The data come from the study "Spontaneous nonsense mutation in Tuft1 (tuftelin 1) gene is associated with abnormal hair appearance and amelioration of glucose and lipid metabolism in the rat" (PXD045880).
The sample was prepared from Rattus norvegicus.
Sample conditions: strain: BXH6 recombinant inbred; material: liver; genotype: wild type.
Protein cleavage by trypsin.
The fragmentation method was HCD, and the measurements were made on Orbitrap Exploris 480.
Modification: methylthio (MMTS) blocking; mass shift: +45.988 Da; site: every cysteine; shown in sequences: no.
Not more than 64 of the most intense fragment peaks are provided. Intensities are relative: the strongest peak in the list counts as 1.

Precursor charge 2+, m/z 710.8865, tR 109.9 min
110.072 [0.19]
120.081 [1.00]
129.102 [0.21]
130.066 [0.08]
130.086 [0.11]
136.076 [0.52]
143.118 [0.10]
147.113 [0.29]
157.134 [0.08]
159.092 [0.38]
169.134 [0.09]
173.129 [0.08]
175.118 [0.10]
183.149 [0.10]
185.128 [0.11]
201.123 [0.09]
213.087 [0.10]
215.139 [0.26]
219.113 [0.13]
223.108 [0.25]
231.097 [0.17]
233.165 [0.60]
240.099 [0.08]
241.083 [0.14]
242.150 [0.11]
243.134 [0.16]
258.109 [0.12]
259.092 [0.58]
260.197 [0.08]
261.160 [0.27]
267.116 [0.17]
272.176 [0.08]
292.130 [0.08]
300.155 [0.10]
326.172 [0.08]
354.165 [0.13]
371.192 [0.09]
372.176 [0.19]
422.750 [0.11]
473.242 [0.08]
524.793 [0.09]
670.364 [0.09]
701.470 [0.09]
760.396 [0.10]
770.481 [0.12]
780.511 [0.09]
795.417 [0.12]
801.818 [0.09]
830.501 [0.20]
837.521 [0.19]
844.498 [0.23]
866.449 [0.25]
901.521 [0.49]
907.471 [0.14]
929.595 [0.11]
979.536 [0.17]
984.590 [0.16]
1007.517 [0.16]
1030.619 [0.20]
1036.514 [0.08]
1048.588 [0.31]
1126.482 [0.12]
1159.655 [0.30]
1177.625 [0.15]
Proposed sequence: LAEQIATLCATLK
Confidence: 90%
Chemical formula: C61H109N15O19S2
Monoisotopic mass: 1419.7466 Da
Precursor error: +8.4 ppm
Bond coverage: 6 of 12
Protein match: Syntaxin-binding protein 1 (Stxbp1, P61765)
Measured neutral mass: 1419.758 Da
Residues the ladder does not order: L1-A2, E3-Q4, T7-T11
Peak labels:
147.113: y1
866.449: y8
129.102: y1-H2O
979.536: y9
795.417: y7
185.128: b2
130.086: y1-NH3
260.197: y2
157.134: a2
Probable co-eluting peptide: EEIFGPVM[+15.9949]QILK (2+), giving b2 259.092, b3 372.176, y7 844.498, y8 901.521, y9 1048.588